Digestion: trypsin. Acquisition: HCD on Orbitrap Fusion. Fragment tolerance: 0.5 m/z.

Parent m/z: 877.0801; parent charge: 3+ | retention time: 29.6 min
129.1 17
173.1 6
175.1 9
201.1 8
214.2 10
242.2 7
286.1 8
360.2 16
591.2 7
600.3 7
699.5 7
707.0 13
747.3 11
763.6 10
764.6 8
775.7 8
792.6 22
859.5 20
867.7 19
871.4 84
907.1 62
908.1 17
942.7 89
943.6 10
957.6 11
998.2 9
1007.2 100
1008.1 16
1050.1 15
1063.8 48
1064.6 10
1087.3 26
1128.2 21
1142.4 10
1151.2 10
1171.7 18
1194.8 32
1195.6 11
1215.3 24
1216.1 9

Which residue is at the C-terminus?
R (arginine).

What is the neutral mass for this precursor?
The calculation (m/z − 1.00728) × 3 returns 2628.218 Da.

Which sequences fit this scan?
AESSELEAGTAGNPRETDTLPEQAR (confidence 99%)

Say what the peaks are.
a2 173.1
y1 175.1
b2 201.1
y12++ 707.0
y14++ 792.6
prec-H2O+++ 871.4
y17++ 907.1
y18++ 942.7
y19-H2O++ 998.2
y19++ 1007.2
y20++ 1063.8
y21++ 1128.2
y10-NH3 1142.4
y22++ 1171.7
y23++ 1215.3

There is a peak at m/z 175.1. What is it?
The ion at m/z 175.1 is y1, corresponding to the last residue (R), charge 1+.

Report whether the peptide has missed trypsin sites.
Missed cleavage count: 1; located after R15.

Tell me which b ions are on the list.
b2.

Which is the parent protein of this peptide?
DBF4-type zinc finger-containing protein 2 homolog (Zdbf2, Q5SS00), residues 287 to 311.